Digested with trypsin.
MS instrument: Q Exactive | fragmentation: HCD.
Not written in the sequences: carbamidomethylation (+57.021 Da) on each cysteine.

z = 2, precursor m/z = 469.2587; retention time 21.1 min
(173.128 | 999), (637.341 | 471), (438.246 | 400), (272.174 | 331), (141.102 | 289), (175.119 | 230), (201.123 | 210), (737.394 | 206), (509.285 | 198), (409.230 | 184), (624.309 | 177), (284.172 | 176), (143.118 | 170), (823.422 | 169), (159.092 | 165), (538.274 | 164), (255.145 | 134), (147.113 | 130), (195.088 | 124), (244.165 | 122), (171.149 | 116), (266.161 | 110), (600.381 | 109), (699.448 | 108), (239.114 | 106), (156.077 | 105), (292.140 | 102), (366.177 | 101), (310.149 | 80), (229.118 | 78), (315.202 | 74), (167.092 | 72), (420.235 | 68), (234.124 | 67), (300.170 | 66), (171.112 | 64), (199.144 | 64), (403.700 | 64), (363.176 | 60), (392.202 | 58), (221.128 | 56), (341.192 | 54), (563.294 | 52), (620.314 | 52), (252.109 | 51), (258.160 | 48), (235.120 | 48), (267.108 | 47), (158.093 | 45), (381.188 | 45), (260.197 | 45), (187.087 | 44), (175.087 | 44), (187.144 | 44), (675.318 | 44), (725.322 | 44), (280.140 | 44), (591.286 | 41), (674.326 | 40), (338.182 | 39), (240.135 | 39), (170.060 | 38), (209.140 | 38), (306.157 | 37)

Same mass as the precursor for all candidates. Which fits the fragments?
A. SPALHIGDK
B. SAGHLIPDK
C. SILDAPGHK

Final answer: C, SILDAPGHK. The counts of b and y ions that match are 1 for A, 1 for B and 9 for C.

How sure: confident
Peak labels: y1 (147.113) | y2 (284.172) | y3 (341.192) | y4 (438.246) | y5 (509.285) | y5++ (255.145) | y6 (624.309) | y7 (737.394) | b2 (201.123) | y2-H2O (266.161) | y4-H2O (420.235) | a2 (173.128) | int PGH (292.140) | int APGH (363.176)